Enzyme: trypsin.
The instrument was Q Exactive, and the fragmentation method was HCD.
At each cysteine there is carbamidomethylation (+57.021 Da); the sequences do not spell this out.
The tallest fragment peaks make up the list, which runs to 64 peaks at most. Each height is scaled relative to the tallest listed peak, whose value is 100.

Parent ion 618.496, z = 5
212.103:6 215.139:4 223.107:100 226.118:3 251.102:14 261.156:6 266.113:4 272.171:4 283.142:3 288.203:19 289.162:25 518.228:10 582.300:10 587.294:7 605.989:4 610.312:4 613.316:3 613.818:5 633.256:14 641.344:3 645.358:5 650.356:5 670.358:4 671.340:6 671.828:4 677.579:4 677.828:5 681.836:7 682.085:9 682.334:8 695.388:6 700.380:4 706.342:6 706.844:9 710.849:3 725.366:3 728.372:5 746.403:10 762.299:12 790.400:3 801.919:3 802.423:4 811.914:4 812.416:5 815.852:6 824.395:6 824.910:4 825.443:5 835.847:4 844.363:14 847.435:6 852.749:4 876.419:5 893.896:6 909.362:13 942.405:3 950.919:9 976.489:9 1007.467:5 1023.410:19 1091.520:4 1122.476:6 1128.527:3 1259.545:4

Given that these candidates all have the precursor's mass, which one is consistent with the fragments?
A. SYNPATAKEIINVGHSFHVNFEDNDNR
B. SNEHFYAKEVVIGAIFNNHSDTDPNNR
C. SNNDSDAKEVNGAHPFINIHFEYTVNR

Best fit: A

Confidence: confident, 99%
Identified fragments:
- 289.16: y2 +NR
- 518.23: y4 +ND
- 633.26: y5 +D
- 762.30: y6 +E
- 909.36: y7 +F
- 1023.41: y8 +N
- 1122.48: y9 +V
- 1259.55: y10 +H
- 815.85: y13^2 +HSF
- 844.36: y14^2 +G
- 893.90: y15^2 +V
- 950.92: y16^2 +N
- 1007.47: y17^2 +I
- 1128.53: y19^2 +EI
- 852.75: y22^3 +TAK
- 876.42: y23^3 +A
- 251.10: b2 +SY
- 835.85: y14-17^2
- 942.41: y16-17^2
- 223.11: a2
- 212.10: internal NP
- 283.14: internal NPA